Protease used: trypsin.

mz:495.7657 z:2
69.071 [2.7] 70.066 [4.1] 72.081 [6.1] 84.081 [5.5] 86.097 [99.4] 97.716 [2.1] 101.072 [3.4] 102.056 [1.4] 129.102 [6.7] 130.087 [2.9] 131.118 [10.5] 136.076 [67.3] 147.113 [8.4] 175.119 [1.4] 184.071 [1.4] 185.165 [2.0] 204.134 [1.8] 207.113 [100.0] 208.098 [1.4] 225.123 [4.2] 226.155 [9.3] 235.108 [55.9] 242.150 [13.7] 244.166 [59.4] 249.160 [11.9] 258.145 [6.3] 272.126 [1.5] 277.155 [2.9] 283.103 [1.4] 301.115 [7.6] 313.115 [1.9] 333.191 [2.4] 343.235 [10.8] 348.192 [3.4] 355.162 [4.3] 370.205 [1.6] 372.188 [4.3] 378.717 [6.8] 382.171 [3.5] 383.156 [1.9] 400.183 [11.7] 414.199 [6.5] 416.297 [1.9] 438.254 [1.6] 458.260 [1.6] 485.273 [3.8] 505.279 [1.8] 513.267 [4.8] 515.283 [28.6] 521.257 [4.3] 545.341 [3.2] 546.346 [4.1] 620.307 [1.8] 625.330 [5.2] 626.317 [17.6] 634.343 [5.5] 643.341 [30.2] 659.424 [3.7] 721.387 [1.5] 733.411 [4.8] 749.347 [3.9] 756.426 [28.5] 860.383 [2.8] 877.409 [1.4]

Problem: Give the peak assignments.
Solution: 147.113 = y1, 244.166 = y2, 343.235 = y3, 458.260 = y4, 515.283 = y5, 258.145 = y5^2+, 643.341 = y6, 756.426 = y7, 378.717 = y7^2+, 235.108 = b2, 348.192 = b3, 129.102 = y1-H2O, 130.087 = y1-NH3, 226.155 = y2-H2O, 625.330 = y6-H2O, 626.317 = y6-NH3, 370.205 = y7-NH3^2+, 207.113 = a2, 242.150 = internal IQ, 249.160 = internal YI-CO, 272.126 = internal GDV, 277.155 = internal YI, 301.115 = internal QGD, 400.183 = internal QGDV, 414.199 = internal IQGD, 70.066 = imm. P, 72.081 = imm. V, 84.081 = imm. K-NH3, 86.097 = imm. L/I, 101.072 = imm. Q, 136.076 = imm. Y

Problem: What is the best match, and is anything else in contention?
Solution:
- AYIQGDVPK 0.99

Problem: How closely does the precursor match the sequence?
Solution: We calculate m/z 495.7664, so the error is -1.4 ppm.

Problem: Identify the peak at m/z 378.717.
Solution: The peak at m/z 378.717 is the ion y7^2+, which here means the last 7 residues (IQGDVPK), charge 2+.